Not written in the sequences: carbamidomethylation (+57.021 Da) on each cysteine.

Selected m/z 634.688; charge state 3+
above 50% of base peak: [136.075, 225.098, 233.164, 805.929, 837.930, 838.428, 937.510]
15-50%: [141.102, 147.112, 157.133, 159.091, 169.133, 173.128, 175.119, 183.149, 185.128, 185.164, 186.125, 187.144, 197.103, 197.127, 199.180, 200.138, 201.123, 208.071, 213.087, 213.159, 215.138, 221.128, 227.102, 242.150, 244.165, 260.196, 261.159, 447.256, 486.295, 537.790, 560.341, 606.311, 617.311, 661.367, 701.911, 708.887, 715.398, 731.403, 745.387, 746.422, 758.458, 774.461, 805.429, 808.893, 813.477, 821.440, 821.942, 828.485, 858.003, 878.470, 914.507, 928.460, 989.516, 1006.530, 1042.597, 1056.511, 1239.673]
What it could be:
- RVYEILYHLTQPEIK (prob. 0.99)
Modified residues: none | Calculated monoisotopic mass: 1901.0411 Da | Protein: Uncharacterized protein (100118565, A0A7M6UW47) | Order not fixed by the main ion series: R1-I5, T10-Q11, P12-E13
Assigned peaks: {"imm(Y)": 136.075, "y1": 147.112, "y2": 260.196, "y4": 486.295, "b8²⁺": 537.790, "b5": 661.367, "b11²⁺": 708.887, "y6": 715.398, "b6": 774.461, "b13²⁺": 821.942, "y7": 828.485, "b14²⁺": 878.470, "b7": 937.510}

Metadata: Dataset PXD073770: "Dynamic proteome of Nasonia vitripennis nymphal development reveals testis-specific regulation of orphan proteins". Organism(s): Nasonia vitripennis. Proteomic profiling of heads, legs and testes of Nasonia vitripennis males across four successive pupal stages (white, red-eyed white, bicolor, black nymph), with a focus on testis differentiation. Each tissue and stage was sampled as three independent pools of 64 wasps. enzyme=trypsin. The data come from Q Exactive HF.